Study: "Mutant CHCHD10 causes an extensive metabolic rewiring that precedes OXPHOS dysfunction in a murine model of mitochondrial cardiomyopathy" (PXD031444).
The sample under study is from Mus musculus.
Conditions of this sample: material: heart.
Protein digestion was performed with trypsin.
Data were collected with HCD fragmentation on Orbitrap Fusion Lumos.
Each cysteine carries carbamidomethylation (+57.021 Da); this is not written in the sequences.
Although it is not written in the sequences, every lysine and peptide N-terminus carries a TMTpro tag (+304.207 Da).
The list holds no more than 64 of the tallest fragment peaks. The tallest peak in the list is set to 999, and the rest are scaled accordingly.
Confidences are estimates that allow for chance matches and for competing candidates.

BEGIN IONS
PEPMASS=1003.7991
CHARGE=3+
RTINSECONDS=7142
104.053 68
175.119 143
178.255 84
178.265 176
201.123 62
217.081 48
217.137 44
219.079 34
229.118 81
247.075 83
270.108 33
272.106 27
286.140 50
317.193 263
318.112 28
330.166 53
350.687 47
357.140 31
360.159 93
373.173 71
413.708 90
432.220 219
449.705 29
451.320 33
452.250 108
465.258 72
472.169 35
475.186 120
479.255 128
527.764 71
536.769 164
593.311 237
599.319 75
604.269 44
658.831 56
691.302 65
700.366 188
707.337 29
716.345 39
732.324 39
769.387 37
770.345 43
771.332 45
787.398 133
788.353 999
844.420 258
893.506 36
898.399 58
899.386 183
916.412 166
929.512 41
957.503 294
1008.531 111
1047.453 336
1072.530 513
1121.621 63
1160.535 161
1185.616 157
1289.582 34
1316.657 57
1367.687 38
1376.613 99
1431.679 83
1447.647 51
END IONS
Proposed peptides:
* M[+15.9949]FTSGIDLMDMASELMQPSGDDAAR (prob. 0.99)
Calculated monoisotopic mass: 3008.3560 Da
Mass error: +6.5 ppm
Explained intensity: 81%
Protein's organism: Mus musculus
Precursor neutral mass: 3008.375 Da
Ion assignments: 175.119: y1; 317.193: y3; 432.220: y4; 604.269: y6; 691.302: y7; 788.353: y8; 916.412: y9; 1047.453: y10; 1160.535: y11; 1289.582: y12; 1376.613: y13; 1447.647: y14; 452.250: b1; 599.319: b2; 700.366: b3; 787.398: b4; 844.420: b5; 957.503: b6; 1072.530: b7; 1185.616: b8; 1316.657: b9; 1431.679: b10; 770.345: y8-H2O; 771.332: y8-NH3; 898.399: y9-H2O; 899.386: y9-NH3; 449.705: y9-H2O^2; 769.387: b4-H2O; 893.506: b6-CH4SO; 1008.531: b7-CH4SO; 1121.621: b8-CH4SO; 1367.687: b10-CH4SO; 929.512: a6; 201.123: int ID-CO; 217.081: int SE; 219.079: int MD-CO; 229.118: int ID; 247.075: int MD; 286.140: int GID; 318.112: int DMA; 330.166: int SEL; 357.140: int PSGD; 360.159: int DLM; 373.173: int SGID; 472.169: int PSGDD; 475.186: int DLMD; 104.053: imm(M)